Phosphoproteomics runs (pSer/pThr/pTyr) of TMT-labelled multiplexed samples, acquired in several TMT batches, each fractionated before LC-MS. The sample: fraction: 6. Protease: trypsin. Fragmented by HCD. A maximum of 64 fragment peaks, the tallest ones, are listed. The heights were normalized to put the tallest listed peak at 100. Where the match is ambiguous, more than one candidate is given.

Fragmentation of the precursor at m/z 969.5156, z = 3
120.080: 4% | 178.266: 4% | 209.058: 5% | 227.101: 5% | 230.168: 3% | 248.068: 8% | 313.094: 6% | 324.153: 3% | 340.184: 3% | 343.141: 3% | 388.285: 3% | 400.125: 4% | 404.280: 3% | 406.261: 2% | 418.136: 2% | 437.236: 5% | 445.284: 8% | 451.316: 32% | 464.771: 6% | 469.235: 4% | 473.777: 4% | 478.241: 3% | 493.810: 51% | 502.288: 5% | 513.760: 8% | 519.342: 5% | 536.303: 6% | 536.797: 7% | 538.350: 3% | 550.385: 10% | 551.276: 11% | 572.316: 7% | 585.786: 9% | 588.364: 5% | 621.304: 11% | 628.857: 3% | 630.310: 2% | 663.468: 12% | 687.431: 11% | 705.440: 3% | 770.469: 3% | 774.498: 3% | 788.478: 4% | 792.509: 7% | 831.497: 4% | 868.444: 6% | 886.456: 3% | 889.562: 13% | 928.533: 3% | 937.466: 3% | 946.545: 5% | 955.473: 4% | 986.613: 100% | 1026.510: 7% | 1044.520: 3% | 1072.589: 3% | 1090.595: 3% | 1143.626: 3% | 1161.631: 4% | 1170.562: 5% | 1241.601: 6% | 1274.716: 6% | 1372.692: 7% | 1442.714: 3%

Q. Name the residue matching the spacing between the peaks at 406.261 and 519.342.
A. A residue mass of 113.084, that of leucine or isoleucine (L/I), matches the observed gap of 113.081.

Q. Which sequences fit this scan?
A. [+304.2071]-TLS[+79.9663]VTSAGSALSC[+57.0215]STIPPELVK[+304.2071], probability 0.85 / [+304.2071]-TLSVT[+79.9663]SAGSALSC[+57.0215]STIPPELVK[+304.2071], probability 0.10
Localization is not certain.

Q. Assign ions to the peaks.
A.
- y1, 451.316
- y2, 550.385
- y3, 663.468
- y4, 792.509
- y5, 889.562
- y5^2+, 445.284
- y6, 986.613
- y6^2+, 493.810
- b1, 406.261
- b2, 519.342
- b5, 886.456
- b7, 1044.520
- b11, 1372.692
- y4-H2O, 774.498
- b3-H3PO4, 588.364
- b4-H3PO4, 687.431
- b5-H3PO4, 788.478
- b5-H2O, 868.444
- b6-H2O, 955.473
- b7-H3PO4, 946.545
- b7-H2O, 1026.510
- b9-H3PO4, 1090.595
- b9-H2O, 1170.562
- b10-H3PO4, 1161.631
- b10-H2O, 1241.601
- b11-H3PO4, 1274.716
- internal PE, 227.101
- internal SC[+57.0215], 248.068
- internal PPE, 324.153
- internal PEL, 340.184
- internal IPPE, 437.236
- internal PPELV, 536.303

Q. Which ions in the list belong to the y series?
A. y1, y2, y3, y4, y5 and y6.